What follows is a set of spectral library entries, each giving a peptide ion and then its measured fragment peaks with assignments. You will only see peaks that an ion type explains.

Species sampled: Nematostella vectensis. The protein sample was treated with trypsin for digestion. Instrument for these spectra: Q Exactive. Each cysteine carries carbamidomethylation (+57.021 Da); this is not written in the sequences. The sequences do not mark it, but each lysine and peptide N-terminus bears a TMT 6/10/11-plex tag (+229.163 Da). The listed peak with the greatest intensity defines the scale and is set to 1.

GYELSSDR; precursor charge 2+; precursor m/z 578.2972
102.055 : 0.02 [imm(E)]
112.087 : 0.13 [imm(R-NH3)]
136.075 : 0.09 [imm(Y)]
157.060 : 0.02 [SS-H2O internal]
157.108 : 0.02 [y1-H2O]
158.092 : 0.17 [y1-NH3]
175.071 : 0.02 [SS internal]
175.118 : 1.00 [y1]
203.066 : 0.03 [SD internal]
230.169 : 0.20 [intact tag]
259.196 : 0.03 [a1]
273.118 : 0.07 [y2-NH3]
287.191 : 0.08 [b1]
293.112 : 0.02 [YE internal]
360.150 : 0.03 [y3-NH3]
377.178 : 0.01 [y3]
422.259 : 0.03 [a2]
447.181 : 0.01 [y4-NH3]
450.253 : 0.05 [b2]
464.209 : 0.02 [y4]
551.302 : 0.03 [a3]
692.379 : 0.03 [b4]
Probability correct: 0.95